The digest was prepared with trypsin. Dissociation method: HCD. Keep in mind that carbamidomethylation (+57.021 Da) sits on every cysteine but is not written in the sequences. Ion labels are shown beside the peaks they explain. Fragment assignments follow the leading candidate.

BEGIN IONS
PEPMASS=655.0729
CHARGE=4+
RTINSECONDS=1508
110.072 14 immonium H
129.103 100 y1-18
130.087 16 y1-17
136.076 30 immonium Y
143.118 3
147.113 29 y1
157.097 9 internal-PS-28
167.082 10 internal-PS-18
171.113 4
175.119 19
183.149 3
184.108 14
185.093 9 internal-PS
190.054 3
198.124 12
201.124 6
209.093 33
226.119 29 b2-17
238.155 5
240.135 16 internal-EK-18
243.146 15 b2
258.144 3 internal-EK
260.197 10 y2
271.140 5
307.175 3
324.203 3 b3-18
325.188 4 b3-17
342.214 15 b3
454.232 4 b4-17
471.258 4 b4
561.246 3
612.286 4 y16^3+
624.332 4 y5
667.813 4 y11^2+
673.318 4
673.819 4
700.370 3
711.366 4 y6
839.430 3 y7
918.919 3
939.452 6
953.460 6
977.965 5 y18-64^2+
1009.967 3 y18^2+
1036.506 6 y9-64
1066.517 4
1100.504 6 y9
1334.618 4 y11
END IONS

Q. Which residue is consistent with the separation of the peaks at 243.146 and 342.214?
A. A gap of 99.068 fits valine (V), residue mass 99.068.

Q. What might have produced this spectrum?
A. NKVEKPSPSTTNPHM(+15.99)NQSSNYLK
Est. probability: 0.99